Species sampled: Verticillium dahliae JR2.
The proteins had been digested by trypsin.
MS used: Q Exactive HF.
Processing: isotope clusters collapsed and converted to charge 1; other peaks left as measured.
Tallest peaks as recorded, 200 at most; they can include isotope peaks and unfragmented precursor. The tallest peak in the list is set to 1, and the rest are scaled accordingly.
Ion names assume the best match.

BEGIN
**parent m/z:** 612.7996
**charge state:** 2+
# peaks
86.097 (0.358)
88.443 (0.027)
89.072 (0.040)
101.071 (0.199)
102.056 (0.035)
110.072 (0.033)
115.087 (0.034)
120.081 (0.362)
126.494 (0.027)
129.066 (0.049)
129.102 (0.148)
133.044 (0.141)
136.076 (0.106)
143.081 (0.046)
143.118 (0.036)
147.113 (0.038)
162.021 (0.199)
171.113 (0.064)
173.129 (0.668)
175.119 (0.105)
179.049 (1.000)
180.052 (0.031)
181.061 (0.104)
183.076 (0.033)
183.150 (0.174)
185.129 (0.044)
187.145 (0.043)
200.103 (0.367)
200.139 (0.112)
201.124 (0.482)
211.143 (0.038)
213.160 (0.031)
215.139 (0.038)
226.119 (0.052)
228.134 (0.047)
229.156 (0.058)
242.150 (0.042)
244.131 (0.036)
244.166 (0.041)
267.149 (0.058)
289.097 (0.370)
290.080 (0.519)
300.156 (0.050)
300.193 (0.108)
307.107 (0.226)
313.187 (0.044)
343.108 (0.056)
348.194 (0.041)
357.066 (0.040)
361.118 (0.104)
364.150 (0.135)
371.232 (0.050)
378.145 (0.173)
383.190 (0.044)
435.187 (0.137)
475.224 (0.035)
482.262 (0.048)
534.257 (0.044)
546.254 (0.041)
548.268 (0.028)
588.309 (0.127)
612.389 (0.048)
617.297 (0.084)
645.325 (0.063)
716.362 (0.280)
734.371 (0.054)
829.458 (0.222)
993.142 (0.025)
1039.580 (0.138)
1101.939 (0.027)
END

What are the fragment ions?
179.049,y1
307.107,y2
378.145,y3
201.124,b2
300.193,b3
371.232,b4
734.371,b7
289.097,y2-H2O
290.080,y2-NH3
361.118,y3-NH3
482.262,b5-H2O
645.325,b6-H2O
716.362,b7-H2O
173.129,a2
143.118,internal VA-CO
171.113,internal VA
185.129,internal AI
200.103,internal AQ
300.156,internal VAE
313.187,internal IAQ
348.194,internal YAI
364.150,internal AEY
435.187,internal AEYA
86.097,immonium L/I
101.071,immonium Q
102.056,immonium E
133.044,immonium C(cam)
136.076,immonium Y
180.052,y1 13C

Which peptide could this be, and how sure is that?
TVVAEYAIAQC(cam)
ID confidence: 0.99
Other contenders: none

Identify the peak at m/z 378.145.
Peak at m/z 378.145, assigned y3: the last 3 residues (AQC), charge 1+.